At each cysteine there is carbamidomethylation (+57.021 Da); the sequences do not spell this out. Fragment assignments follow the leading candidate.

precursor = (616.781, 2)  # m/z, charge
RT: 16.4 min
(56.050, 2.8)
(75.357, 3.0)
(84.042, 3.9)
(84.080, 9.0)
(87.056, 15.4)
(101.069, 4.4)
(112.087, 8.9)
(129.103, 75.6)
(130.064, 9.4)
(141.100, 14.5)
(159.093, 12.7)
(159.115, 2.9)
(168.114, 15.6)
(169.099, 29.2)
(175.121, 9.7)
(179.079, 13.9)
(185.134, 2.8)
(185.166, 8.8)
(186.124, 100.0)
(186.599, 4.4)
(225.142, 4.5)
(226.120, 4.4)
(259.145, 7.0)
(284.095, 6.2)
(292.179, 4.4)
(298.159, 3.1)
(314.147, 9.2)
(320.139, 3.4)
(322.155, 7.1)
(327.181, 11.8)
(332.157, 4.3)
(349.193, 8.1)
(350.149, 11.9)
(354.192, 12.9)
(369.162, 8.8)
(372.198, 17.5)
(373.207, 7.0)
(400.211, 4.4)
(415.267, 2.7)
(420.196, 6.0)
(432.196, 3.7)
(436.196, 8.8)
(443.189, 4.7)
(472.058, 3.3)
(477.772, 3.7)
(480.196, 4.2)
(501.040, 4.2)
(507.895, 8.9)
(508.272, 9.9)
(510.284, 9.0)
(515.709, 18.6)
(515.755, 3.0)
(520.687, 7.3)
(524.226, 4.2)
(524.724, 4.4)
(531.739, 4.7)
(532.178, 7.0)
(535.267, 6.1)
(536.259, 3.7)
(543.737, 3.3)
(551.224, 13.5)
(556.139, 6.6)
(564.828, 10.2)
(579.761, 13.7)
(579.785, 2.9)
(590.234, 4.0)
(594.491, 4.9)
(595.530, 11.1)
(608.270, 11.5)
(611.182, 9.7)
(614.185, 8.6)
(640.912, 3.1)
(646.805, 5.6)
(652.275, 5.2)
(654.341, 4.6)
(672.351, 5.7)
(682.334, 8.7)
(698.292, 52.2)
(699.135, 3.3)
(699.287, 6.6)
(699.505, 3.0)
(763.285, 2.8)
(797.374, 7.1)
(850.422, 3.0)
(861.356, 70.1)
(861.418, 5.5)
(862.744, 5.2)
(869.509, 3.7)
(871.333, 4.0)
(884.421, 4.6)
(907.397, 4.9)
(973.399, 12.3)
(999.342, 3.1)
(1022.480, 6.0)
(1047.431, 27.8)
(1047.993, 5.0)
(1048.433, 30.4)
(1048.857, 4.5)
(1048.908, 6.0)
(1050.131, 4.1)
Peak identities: 186.124 = b_2; 861.356 = y_6; 698.292 = y_5; 1048.433 = y_7 isotope; 169.099 = b_2-17; 1047.431 = y_7; 515.709 = y_7-17^2; 372.198 = b_3; 168.114 = b_2-18; 579.761 = y_8-17^2; 551.224 = y_4; 354.192 = b_3-18; 159.093 = imm. W; 350.149 = internal-WY; 608.270 = precursor-17^2; 175.121 = y_1; 84.080 = imm. K-17; 112.087 = imm. R-17; 436.196 = y_3; 682.334 = b_5; 322.155 = internal-WY-28; 797.374 = b_6; 259.145 = y_2-17; 535.267 = b_4; 654.341 = a_5; 524.724 = y_7^2 isotope; 524.226 = y_7^2
Sequence: GKWYFDCTR
Est. probability: 0.99
Modified residues: only the fixed ones; Intensity explained: 51%; Bonds covered: 6 of 8; Source protein: Fibronectin type-II domain-containing protein (A0A3Q2I719); Neutral mass: 1231.547 Da; Stretches of unproven order: G1-K2, C7-T8

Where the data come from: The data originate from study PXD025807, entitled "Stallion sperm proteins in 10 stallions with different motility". In terms of species, the sample is from Equus caballus. Sample conditions: material: spermatozoa; method: reversed-phase UHPLC, positive ESI, Q-TOF, auto MS/MS, label-free. The protease here was trypsin. Fragment ions were generated by CID.